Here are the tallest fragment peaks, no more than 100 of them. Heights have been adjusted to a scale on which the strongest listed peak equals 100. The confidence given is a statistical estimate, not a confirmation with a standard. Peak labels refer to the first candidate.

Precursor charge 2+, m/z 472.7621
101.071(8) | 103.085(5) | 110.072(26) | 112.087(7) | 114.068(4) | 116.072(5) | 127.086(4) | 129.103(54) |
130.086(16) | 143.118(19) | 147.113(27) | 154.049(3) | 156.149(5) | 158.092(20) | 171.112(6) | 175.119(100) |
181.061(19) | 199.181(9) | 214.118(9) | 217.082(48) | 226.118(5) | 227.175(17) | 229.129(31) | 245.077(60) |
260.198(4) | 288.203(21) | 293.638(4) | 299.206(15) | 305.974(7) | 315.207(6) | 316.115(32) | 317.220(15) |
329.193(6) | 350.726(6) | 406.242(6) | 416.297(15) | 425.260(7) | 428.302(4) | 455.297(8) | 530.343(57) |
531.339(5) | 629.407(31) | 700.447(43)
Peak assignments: y1 175.119, y2 288.203, y3 416.297, y4 530.343, y5 629.407, y5++ 315.207, y6 700.447, y6++ 350.726, b2 245.077, b3 316.115, y1-NH3 158.092, y7-H2O++ 406.242, a2 217.082, AV-CO internal 143.118, AV internal 171.112, VN internal 214.118, VNKI internal 455.297, Imm-R-NH3 112.087
Ranked matches:
1. DEAVNKIR (confidence 99%)
Mods: none
Theoretical neutral mass: 943.5087 Da
Explained intensity: 62%
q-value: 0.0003
Measured neutral mass: 943.510 Da
Stretches of unproven order: D1-E2

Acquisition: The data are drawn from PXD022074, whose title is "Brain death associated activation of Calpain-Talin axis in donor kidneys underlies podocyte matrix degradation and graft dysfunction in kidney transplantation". The material is from Homo sapiens. Proteins were subjected to digestion with trypsin. Measured on Q Exactive HF.